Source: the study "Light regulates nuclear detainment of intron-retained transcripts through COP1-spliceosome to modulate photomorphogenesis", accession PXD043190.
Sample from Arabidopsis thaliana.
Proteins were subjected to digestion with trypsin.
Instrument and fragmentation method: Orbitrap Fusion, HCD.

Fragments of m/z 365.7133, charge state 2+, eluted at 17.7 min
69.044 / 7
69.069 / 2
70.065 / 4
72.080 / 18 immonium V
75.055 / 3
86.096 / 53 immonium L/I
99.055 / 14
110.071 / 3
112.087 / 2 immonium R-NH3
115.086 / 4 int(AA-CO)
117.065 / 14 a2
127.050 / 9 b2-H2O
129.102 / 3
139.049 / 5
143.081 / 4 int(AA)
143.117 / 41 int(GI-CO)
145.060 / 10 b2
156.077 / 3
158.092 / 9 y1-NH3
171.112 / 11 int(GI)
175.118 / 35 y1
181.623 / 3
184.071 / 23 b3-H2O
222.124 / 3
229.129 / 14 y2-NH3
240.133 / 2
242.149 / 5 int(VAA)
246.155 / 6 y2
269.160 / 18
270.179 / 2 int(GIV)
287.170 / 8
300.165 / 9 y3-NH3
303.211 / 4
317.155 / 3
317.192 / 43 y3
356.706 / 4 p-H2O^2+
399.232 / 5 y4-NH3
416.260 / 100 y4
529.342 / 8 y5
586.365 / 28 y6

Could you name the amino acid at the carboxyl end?
R, that is, arginine.

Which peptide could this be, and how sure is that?
GSGIVAAR [confident, 99%]

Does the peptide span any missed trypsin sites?
No missed cleavages.